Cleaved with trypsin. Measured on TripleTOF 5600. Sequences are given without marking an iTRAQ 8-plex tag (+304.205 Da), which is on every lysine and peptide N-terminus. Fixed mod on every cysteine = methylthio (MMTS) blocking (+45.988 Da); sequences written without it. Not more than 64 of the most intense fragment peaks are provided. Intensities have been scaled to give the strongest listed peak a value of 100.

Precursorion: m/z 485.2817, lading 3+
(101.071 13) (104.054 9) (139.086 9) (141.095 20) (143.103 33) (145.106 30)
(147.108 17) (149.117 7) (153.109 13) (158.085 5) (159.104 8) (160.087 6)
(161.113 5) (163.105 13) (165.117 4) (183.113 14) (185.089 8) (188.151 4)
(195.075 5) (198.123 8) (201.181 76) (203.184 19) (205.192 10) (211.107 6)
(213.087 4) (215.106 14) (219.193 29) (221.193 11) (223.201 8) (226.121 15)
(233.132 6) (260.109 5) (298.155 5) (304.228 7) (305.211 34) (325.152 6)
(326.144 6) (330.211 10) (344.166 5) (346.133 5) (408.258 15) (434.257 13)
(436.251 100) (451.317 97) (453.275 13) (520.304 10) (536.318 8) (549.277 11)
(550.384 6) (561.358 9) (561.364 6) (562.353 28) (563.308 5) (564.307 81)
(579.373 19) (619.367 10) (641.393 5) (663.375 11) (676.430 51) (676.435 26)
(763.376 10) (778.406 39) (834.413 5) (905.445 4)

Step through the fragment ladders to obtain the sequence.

The precursor at m/z 485.2817 with charge 3+ has a neutral mass of 1452.823 Da.

Starting from water plus a proton (19.018), the y series reads from the C-terminus:
y1 451.317: +432.299 = K(+304.21)
y2 579.373: +128.056 = Q
y3 676.430: +97.057 = P
Spacing between the final y ion and MH+: 777.40 = an open gap

Reading from the N-terminal end, the b series starts at a proton (1.007):
b1 436.251: +435.244 = M with the terminal +304.21
b2 564.307: +128.056 = Q
b3 663.375: +99.068 = V
b4 778.406: +115.031 = D
MH+ minus water minus the last b ion: 657.41 = an open gap

The sequence assigned to this spectrum is MQVDPQK, and its computed mass is 1452.822 Da.

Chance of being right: 99%
Fragment annotation:
ion	m/z
b1+	436.251
y1+	451.317
b2+	564.307
y3+	676.430
b4+	778.406
whole tag	305.211
y2-NH3+	562.353
y2+	579.373
a1+	408.258
imm. Q	101.071
b3+	663.375
imm. M	104.054
a2+	536.318
y2-H2O+	561.364
int DP	213.087